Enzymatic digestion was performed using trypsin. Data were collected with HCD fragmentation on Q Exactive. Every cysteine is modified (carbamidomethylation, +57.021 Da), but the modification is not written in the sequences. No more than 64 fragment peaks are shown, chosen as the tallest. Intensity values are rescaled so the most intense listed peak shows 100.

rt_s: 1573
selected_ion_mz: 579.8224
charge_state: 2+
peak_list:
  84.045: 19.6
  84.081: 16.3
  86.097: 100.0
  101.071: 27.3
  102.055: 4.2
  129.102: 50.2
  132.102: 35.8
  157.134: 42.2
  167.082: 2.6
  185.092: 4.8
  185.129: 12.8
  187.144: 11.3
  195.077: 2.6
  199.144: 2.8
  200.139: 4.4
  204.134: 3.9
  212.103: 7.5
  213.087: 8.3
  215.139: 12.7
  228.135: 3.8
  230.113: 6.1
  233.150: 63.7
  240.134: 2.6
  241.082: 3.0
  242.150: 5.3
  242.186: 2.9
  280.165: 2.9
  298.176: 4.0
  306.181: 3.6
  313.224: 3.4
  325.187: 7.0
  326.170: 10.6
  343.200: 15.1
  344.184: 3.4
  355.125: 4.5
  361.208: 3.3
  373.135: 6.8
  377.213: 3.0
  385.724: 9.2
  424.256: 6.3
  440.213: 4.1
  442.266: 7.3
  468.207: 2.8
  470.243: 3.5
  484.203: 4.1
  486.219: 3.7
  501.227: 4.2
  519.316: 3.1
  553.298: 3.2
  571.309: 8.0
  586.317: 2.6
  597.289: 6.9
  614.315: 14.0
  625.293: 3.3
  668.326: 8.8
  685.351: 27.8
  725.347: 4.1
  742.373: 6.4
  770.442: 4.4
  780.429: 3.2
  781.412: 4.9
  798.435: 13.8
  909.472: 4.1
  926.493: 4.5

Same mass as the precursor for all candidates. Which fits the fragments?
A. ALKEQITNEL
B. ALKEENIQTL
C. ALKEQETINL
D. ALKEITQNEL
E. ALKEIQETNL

Candidate B. Matched b and y ion counts: 4 for A, 10 for B, 4 for C, 4 for D and 4 for E.

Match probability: 0.99
Interpreted peaks: 84.045 -> imm E-H2O; 84.081 -> imm K-NH3; 86.097 -> imm L/I; 101.071 -> imm Q; 102.055 -> imm E; 132.102 -> y1; 157.134 -> a2; 185.129 -> b2; 200.139 -> NI-CO internal; 212.103 -> QT-H2O internal; 215.139 -> y2-H2O; 228.135 -> NI internal; 230.113 -> QT internal; 233.150 -> y2; 242.150 -> IQ internal; 242.186 -> LK internal; 313.224 -> b3; 343.200 -> y3-H2O; 344.184 -> y3-NH3; 355.125 -> EEN-H2O internal; 361.208 -> y3; 373.135 -> EEN internal; 424.256 -> b4-H2O; 442.266 -> b4; 486.219 -> EENI internal; 501.227 -> KEEN internal; 553.298 -> b5-H2O; 571.309 -> b5; 668.326 -> b6-NH3; 685.351 -> b6; 770.442 -> a7; 780.429 -> b7-H2O; 781.412 -> b7-NH3; 798.435 -> b7; 909.472 -> b8-NH3; 926.493 -> b8